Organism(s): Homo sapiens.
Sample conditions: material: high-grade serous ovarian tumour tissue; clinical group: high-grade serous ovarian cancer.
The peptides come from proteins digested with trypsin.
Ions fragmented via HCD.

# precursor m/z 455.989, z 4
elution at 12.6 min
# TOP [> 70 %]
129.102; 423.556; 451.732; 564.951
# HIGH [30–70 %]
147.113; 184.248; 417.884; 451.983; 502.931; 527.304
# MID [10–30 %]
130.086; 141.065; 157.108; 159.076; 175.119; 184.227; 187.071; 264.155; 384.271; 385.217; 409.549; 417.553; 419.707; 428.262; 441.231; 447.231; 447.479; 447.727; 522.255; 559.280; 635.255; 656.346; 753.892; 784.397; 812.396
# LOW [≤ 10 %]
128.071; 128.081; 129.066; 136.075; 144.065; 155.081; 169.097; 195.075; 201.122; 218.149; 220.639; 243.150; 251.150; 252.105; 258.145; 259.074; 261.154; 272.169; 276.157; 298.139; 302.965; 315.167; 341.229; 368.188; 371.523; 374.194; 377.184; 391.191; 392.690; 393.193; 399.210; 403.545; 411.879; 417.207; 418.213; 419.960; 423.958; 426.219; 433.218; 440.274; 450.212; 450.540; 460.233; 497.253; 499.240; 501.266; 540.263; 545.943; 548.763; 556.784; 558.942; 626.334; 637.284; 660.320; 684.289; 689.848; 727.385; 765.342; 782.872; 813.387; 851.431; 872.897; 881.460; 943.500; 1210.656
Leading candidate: KGEPERDKPGAESHRK - 99%
Molecular formula: C75H125N27O26 | Monoisotopic mass: 1819.9289 Da | Cleavages seen: 11 of 15 | From protein: Nck-associated protein 1-like (NCKAP1L, P55160) | Residues: 653-668 | Organism: Homo sapiens | Measured neutral mass: 1819.927 Da | Order taken from the database: P4-D7, H14-R15
Ion assignments: y15³⁺ = 564.951; y1-H2O = 129.102; precursor-NH3⁴⁺ = 451.732; precursor-NH3⁴⁺ 13C = 451.983; y1 = 147.113; y13³⁺ = 502.931; y4 = 527.304; y1-NH3 = 130.086; y5 = 656.346; y8²⁺ = 441.231; y13²⁺ = 753.892; y4²⁺ = 264.155; y7 = 784.397; b7 = 812.396; y3 = 440.274; b2-NH3 = 169.097; b15³⁺ = 558.942; y6 = 727.385; b3 = 315.167; y3²⁺ = 220.639; y8 = 881.460; b3-NH3 = 298.139; y14³⁺ = 545.943